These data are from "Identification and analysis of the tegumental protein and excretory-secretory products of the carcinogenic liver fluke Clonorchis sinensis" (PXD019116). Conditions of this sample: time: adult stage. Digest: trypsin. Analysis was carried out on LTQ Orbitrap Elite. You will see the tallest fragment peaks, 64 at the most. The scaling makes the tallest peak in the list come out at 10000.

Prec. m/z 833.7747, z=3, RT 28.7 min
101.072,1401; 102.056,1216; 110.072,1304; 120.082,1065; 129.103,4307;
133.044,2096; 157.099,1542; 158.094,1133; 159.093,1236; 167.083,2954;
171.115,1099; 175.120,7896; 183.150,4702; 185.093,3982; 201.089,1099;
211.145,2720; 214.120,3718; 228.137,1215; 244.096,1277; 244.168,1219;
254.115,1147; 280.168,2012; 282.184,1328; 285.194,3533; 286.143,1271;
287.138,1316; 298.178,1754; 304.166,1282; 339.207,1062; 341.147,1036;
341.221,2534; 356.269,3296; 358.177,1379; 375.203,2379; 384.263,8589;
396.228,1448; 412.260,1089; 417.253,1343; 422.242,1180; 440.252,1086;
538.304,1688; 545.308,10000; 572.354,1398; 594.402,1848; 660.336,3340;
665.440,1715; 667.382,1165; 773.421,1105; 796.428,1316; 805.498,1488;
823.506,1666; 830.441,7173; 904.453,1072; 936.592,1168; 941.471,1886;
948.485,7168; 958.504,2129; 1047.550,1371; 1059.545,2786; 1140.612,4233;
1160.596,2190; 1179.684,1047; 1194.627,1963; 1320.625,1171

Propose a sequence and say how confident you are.
KGVVPLAGTLNEC[+57.0215]TTQGLDGLAER
ID confidence: almost certain, 99%

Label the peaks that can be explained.
101.072: Q immonium, 102.056: E immonium, 129.103: internal GV-CO, 133.044: C(cam) immonium, 157.099: internal GV, 158.094: y1-NH3, 171.115: internal GL, 175.120: y1, 183.150: internal PL-CO, 201.089: internal AE, 211.145: internal PL, 228.137: internal LN, 244.096: internal NE, 282.184: internal PLA, 285.194: b3, 286.143: internal GLD, 287.138: y2-NH3, 304.166: y2, 339.207: internal PLAG, 356.269: a4, 358.177: y3-NH3, 375.203: y3, 384.263: b4, 412.260: b9²⁺, 440.252: internal PLAGT, 545.308: y5, 594.402: b6, 660.336: y6, 665.440: b7, 773.421: y7, 805.498: b9-H2O, 823.506: b9, 830.441: y8, 936.592: b10, 941.471: y9-NH3, 958.504: y9, 1059.545: y10, 1160.596: y11, 1179.684: b12, 1320.625: y12

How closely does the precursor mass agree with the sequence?
The computed m/z is 833.7672; the error is therefore +8.9 ppm.

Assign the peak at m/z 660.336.
The ion y6 accounts for m/z 660.336: the last 6 residues (DGLAER), charge 1+.

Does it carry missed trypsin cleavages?
Missed sites: 1, after K1.

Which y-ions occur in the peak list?
y1, y2, y3, y5, y6, y7, y8, y9, y10, y11 and y12.